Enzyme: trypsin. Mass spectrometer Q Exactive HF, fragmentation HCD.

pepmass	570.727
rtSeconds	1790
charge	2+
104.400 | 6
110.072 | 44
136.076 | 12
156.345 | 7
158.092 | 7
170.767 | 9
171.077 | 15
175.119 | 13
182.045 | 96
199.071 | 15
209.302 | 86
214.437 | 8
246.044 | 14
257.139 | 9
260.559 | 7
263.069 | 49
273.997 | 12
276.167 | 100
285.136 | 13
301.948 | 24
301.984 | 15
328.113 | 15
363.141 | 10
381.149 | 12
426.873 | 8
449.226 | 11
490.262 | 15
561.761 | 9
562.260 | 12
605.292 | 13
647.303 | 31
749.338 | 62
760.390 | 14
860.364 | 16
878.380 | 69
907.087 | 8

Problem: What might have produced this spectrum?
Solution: DM[Oxidation]EGSDVDTR (99%)

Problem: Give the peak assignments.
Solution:
y1	175.119
y2	276.167
y4	490.262
y5	605.292
y7	749.338
y8	878.380
b2	263.069
y1-NH3	158.092
b2-CH4SO	199.071
b3-CH4SO	328.113

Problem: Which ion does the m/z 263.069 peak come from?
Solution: The peak at m/z 263.069 belongs to b2, i.e. the first 2 residues (DM), charge 1+.